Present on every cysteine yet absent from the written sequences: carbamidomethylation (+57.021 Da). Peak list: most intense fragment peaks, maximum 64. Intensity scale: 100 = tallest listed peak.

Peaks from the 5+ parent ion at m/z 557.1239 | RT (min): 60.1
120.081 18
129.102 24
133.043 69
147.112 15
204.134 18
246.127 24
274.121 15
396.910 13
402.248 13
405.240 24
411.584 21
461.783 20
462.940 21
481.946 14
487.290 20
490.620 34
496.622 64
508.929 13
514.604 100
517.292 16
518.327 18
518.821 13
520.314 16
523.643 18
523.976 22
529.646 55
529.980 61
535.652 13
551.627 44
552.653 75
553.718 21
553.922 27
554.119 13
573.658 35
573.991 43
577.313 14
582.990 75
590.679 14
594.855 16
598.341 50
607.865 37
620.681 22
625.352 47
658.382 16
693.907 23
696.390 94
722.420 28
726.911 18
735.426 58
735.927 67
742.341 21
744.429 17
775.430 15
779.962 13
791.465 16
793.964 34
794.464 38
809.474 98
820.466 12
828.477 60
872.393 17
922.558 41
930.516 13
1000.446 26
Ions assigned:
147.112: y1
204.134: y2
625.352: y6
696.390: y7
809.474: y8
405.240: y8++
922.558: y9
461.783: y9++
518.327: y10++
598.341: y11++
726.911: y14++
775.430: y15++
517.292: y15+++
411.584: b10+++
693.907: b12++
462.940: b12+++
744.429: b13++
496.622: b13+++
793.964: b14++
529.646: b14+++
582.990: b15+++
930.516: b16++
620.681: b16+++
658.382: b17+++
129.102: y1-H2O
607.865: b10-H2O++
735.426: b13-H2O++
553.718: precursor-NH3^5
246.127: CI-CO internal
274.121: CI internal
133.043: C(cam) immonium
529.980: b14+++ iso1
553.922: precursor-NH3^5 iso1
554.119: precursor-NH3^5 iso2
735.927: b13-H2O++ iso1
794.464: b14++ iso1
Likeliest peptide: HIRRTRPTLTPGTVCILLAGRHAGK
Confidence: confident
Chemical formula: C120H209N43O31S; Explained intensity: 64%; From protein: Large ribosomal subunit protein eL6 (LOC113503104, A0A7E5WJ27); Position in protein: 113-137; Protein's organism: Trichoplusia ni; Measured neutral mass: 2780.583 Da; Residues whose order the peaks leave open: H1-T10, G20-A23

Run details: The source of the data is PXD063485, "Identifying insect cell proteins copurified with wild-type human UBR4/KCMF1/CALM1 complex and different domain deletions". Biological source: Trichoplusia ni. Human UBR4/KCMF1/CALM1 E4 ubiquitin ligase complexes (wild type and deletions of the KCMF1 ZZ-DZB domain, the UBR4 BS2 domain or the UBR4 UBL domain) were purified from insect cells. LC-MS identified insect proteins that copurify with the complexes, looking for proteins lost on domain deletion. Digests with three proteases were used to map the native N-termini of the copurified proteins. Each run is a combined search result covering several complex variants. Experimental condition: strain: High Five cells; material: purified recombinant human UBR4/KCMF1/CALM1 complex with copurified insect proteins; extract: HisTrap affinity and size-exclusion purification. The protease here was trypsin. Spectra were acquired by HCD fragmentation; the instrument was Orbitrap Exploris 480.